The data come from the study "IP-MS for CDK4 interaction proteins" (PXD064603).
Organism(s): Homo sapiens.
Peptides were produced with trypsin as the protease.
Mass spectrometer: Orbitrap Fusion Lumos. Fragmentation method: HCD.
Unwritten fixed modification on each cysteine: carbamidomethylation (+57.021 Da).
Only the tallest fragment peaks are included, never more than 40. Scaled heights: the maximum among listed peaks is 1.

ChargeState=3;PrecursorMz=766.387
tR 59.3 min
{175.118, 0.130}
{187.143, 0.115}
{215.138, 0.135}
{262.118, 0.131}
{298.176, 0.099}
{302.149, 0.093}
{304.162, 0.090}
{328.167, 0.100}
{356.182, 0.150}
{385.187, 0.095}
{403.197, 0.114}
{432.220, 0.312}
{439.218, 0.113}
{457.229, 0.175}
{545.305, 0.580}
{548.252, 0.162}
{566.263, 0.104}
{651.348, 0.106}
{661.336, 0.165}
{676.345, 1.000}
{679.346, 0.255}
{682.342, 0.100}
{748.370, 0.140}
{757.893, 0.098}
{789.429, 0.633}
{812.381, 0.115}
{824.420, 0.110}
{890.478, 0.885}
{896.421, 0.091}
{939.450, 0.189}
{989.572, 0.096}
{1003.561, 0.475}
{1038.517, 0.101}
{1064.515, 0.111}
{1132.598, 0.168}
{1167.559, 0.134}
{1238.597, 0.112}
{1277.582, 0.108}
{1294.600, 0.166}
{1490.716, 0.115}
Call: GPFTYISPSNTELTLMIQER
Conf.: near certain
Other contenders: n/a
Elemental formula: C102H161N25O33S | Theoretical neutral mass: 2296.1409 Da | Share of listed intensity explained: 76% | Protein's organism: Homo sapiens | Neutral mass: 2296.139 Da | Residues the ladder does not order: G1-F3, S7-N10
Annotated peaks: y1 +R = 175.12, y2 +E = 304.16, y3 +Q = 432.22, y4 +I = 545.31, y5 +M = 676.35, y6 +L = 789.43, y7 +T = 890.48, y8 +L = 1003.56, y9 +E = 1132.60, b3 +GPF = 302.15, b4 +T = 403.20, b5 +Y = 566.26, b6 +I = 679.35, b10 = 1064.52, b12 +TE = 1294.60, b4-18 = 385.19, b5-18 = 548.25, b6-18 = 661.34, b7-18 = 748.37, b14-18 = 1490.72, a6 = 651.35, internal LT-28 = 187.14, internal LT = 215.14, internal ISP = 298.18